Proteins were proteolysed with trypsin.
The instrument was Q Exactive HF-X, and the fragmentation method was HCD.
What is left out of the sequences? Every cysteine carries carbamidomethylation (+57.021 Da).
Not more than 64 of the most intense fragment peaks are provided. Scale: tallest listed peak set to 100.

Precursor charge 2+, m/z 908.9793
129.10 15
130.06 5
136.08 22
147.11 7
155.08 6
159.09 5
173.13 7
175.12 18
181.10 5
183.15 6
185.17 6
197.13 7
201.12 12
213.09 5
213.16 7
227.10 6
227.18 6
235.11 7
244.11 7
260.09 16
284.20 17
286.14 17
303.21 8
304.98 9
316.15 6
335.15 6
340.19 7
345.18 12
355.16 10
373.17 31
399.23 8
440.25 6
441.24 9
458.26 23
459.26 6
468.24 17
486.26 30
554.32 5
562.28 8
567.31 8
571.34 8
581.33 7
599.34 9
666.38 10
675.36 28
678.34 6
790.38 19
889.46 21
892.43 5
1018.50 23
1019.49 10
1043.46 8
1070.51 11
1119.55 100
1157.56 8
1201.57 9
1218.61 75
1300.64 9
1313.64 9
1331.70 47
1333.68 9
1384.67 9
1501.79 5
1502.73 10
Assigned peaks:
  175.12 y1 +R
  335.15 y2 +C
  562.28 y4 +NL
  675.36 y5 +L
  790.38 y6 +D
  889.46 y7 +V
  1018.50 y8 +E
  1119.55 y9 +T
  1218.61 y10 +V
  1331.70 y11 +L
  1501.79 y13 +GL
  201.12 b2 +LS
  316.15 b3 +D
  373.17 b4 +G
  486.26 b5 +L
  599.34 b6 +L
  1201.57 y10-NH3
  355.16 b4-H2O
  468.24 b5-H2O
  581.33 b6-H2O
  173.13 a2
  345.18 a4
  458.26 a5
  571.34 a6
  185.17 internal-LV-CO
  213.16 internal-LV
  227.18 internal-LL
  260.09 internal-SDG
  284.20 internal-GLL
  286.14 internal-DGL
  399.23 internal-DGLL
Sequence: LSDGLLVTEVDLNLCR
Posterior probability: 99%
Not ruled out: none
Monoisotopic mass: 1815.9400 Da
Precursor mass error: +2.2 ppm
Intensity explained: 70%
Bonds covered: 13 of 15
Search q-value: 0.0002
Neutral mass: 1815.944 Da